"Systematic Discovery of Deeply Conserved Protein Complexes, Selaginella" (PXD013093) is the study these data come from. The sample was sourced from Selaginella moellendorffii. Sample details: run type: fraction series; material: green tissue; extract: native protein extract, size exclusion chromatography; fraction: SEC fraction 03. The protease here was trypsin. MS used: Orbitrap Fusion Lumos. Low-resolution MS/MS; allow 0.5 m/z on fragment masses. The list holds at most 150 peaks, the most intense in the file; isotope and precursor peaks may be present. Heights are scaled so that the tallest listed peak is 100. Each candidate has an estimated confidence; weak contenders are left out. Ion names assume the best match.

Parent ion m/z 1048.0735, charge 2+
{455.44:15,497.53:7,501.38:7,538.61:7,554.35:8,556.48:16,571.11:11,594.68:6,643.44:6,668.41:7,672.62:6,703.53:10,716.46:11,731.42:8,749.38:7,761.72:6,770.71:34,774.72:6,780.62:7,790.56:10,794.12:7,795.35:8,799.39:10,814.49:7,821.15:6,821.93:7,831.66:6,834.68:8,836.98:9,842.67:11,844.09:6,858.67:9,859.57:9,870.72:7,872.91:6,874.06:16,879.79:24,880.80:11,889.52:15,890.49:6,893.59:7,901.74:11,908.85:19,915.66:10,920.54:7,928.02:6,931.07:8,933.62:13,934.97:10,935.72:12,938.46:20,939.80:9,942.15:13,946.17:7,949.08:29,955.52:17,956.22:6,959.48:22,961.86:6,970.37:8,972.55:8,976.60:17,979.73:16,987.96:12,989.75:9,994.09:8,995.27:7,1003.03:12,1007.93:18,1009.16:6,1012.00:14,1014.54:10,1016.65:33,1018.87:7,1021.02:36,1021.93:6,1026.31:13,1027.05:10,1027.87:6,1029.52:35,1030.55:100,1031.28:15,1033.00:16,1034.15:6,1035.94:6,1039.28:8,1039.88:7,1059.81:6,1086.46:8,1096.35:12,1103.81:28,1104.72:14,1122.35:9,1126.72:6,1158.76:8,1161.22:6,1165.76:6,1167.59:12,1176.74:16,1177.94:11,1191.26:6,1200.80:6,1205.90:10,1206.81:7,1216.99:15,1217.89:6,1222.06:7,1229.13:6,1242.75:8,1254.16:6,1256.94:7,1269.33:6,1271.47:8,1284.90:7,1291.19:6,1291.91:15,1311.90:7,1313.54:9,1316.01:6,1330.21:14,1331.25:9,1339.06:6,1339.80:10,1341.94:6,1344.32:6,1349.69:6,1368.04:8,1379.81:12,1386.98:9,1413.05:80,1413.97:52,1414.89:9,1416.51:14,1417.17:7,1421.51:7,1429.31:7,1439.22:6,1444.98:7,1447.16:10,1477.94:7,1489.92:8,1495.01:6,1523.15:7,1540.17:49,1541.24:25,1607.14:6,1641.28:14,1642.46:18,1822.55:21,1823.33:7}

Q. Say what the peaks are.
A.
* 455.44 = b4
* 538.61 = b5-H2O
* 556.48 = b5
* 703.53 = y6
* 770.71 = y14++
* 790.56 = y7
* 879.79 = b8
* 880.80 = b8 M+1
* 901.74 = y8-NH3
* 989.75 = y9
* 1039.28 = prec-H2O++
* 1103.81 = y10
* 1104.72 = y10 M+1
* 1216.99 = y11
* 1217.89 = y11 M+1
* 1311.90 = y12-H2O
* 1540.17 = y14
* 1541.24 = y14 M+1
* 1641.28 = y15
* 1642.46 = y15 M+1

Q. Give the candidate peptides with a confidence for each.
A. {"(+42.01)-ALEVTPILLNAQSADKDVR": "99%"}

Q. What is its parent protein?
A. Importin N-terminal domain-containing protein (SELMODRAFT_124593, D8STN0), residues 2 to 20.